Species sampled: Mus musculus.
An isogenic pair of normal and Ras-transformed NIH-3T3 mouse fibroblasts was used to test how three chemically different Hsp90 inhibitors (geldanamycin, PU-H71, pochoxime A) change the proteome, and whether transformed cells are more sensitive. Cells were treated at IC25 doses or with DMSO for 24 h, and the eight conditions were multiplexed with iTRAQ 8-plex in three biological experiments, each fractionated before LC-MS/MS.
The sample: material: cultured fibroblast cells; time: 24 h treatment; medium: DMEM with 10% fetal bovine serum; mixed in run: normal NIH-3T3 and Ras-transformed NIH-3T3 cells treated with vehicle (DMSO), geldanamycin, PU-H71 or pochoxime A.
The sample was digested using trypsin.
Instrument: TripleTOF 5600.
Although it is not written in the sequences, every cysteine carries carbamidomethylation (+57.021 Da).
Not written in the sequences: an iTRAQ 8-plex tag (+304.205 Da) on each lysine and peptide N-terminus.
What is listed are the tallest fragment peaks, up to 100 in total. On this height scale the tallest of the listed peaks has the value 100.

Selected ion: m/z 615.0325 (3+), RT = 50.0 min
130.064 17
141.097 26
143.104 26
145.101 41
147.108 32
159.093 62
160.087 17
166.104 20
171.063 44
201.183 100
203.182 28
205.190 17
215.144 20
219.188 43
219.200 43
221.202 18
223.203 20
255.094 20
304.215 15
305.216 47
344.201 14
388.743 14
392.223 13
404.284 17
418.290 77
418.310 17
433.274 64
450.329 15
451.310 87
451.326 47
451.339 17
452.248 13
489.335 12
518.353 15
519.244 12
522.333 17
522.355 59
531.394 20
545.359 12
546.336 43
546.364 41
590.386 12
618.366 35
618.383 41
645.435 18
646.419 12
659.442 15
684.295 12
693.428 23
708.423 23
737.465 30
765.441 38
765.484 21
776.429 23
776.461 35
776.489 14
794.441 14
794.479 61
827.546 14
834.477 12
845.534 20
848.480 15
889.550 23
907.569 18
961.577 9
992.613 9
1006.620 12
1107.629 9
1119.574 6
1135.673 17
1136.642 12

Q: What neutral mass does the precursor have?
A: 1842.076 Da [(m/z − 1.00728) × 3].

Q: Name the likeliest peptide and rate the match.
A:
1) QLFTLVEWAK	99%

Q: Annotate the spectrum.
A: {"W immonium": 159.093, "cleaved tag": 305.216, "b1": 433.274, "y1": 451.326, "a2": 518.353, "y2": 522.355, "b2": 546.364, "b3": 693.428, "y3": 708.423, "b4-H2O": 776.461, "b4": 794.479, "b5-H2O": 889.550, "b5": 907.569, "b6": 1006.620, "b7": 1135.673}

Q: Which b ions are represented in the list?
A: b1, b2, b3, b4, b5, b6 and b7.

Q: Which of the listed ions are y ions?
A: y1, y2 and y3.

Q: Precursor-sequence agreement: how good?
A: Expected m/z 615.0361; deviation -5.9 ppm.